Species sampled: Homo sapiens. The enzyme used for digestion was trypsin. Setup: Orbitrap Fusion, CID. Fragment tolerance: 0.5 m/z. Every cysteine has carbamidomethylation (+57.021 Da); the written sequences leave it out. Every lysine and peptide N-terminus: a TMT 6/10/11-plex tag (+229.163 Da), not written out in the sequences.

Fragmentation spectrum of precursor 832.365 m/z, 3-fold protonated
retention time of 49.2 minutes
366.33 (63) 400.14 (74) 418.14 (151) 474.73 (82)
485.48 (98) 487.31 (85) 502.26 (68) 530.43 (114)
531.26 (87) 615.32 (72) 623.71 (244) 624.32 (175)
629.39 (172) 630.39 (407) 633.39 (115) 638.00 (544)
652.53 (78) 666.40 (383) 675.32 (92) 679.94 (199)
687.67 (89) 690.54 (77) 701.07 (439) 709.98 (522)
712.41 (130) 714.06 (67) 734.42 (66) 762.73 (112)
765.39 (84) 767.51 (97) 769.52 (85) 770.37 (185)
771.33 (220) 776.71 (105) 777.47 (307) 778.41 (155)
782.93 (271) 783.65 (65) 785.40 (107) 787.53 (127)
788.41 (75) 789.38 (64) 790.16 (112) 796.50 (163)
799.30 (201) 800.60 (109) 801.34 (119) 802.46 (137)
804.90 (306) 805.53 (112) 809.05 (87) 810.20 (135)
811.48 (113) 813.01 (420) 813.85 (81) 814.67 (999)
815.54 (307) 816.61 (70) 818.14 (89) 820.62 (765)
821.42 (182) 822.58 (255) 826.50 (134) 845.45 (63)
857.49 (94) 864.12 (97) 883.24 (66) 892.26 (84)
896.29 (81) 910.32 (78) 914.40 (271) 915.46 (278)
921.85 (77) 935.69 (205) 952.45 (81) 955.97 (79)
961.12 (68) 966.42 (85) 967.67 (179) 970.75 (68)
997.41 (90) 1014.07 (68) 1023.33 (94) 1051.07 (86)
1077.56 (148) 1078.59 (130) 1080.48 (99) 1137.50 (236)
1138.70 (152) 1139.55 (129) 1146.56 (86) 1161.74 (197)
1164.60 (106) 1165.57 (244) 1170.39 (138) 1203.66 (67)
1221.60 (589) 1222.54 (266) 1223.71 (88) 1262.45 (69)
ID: GGGSYGSGGGGGGHGSYGSGSSSGGYR, 99%
Calculated mass: 2494.0697 Da
Explained intensity: 32%
Cleavages seen: 13 of 26
Source protein: Keratin, type II cytoskeletal 1 (KRT1, P04264)
Protein's organism: Homo sapiens
Cleavage: one end was not made by the enzyme
Residues the ladder does not order: G1-G8, G20-S21, S22-G24, G25-R27
Assigned peaks: y8 at 770.37, y9 at 857.49, y10 at 914.40, y11 at 1077.56, y12 at 1164.60, y13 at 1221.60, y14++ at 679.94, y17++ at 765.39, y19++ at 822.58, b10 at 966.42, b11 at 1023.33, b12 at 1080.48, b13 at 1137.50, b14++ at 638.00, b15++ at 666.40, b16++ at 709.98, b21++ at 935.69, b24++ at 1051.07, b5-H2O at 633.39, b7-H2O at 777.47, prec-H2O+++ at 826.50, b7-H2O isotope at 778.41, b13 isotope at 1138.70, y13 isotope at 1222.54